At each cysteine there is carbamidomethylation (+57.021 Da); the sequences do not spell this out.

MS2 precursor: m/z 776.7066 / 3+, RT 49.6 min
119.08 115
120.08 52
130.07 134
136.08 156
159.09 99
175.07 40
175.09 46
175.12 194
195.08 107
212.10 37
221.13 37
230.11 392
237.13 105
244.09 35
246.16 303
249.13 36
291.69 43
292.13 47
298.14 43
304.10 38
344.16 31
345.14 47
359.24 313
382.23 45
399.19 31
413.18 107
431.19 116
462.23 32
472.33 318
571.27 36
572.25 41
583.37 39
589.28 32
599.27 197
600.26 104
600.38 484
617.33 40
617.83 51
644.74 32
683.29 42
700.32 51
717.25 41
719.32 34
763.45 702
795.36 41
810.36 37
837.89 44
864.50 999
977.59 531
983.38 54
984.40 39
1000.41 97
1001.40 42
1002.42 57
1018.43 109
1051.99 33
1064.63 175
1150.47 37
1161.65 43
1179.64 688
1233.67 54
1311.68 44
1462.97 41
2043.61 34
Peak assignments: {"immonium Y": 136.08, "immonium W": 159.09, "y1": 175.12, "b2-H2O": 212.10, "b2": 230.11, "QD internal": 244.09, "y2": 246.16, "YQ internal": 292.13, "DGM internal": 304.10, "b3": 344.16, "TQD internal": 345.14, "y3": 359.24, "y6++": 382.23, "b4-H2O": 413.18, "b4": 431.19, "y4": 472.33, "y5": 600.38, "y6": 763.45, "y7": 864.50, "y8": 977.59, "b9-H2O": 1000.41, "b9-NH3": 1001.40, "b9": 1018.43, "y10": 1179.64}
ID: TQNSWTQDGMN(deam)SLTYQLLAR (prob. 0.99)
Modifications: deamidation on N11 | Calculated monoisotopic mass: 2327.0852 Da | Order not fixed by the main ion series: T1-Q2, W5-G9, N11-S12

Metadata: The sample material stems from Homo sapiens. Digestion was done with trypsin. Note that fragmentation was by HCD.